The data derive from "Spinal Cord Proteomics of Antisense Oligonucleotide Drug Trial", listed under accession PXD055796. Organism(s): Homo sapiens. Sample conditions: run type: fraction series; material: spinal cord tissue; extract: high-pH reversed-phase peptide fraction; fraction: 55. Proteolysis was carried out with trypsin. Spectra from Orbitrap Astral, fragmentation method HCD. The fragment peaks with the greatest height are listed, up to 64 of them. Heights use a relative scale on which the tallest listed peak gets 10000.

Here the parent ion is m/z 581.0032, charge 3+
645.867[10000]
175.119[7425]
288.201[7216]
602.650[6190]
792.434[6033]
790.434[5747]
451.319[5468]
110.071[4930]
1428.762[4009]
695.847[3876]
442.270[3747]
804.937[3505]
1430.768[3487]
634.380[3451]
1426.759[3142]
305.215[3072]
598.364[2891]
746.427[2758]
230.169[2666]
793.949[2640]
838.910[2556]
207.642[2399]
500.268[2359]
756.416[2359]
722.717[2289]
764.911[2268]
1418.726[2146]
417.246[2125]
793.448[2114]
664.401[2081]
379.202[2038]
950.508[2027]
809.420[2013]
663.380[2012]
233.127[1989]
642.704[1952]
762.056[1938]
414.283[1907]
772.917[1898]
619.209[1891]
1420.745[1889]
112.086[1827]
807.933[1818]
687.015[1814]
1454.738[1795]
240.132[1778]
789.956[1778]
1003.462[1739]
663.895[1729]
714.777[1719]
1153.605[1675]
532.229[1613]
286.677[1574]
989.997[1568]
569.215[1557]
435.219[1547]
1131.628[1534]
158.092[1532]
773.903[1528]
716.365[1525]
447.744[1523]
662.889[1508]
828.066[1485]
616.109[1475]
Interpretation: [TMTpro]-TIDEK[TMTpro]EELR
Probability: 95%
Other possibilities: none
Mods: a TMTpro tag on the N-terminus and a TMTpro tag on K5; Molecular formula: C63[13C]14H131N15[15N]4O25; Calculated mass: 1739.9915 Da; Error: -2.1 ppm; Matched intensity: 18%; Bonds covered: 5 of 8; Taxon: Homo sapiens; Order not fixed by the main ion series: T1-D3, E4-K5
Identified fragments: 112.086 imm. R-NH3, 158.092 y1-NH3, 175.119 y1, 288.201 y2, 305.215 intact tag, 417.246 y3, 598.364 b5^2+, 634.380 b3, 662.889 b6^2+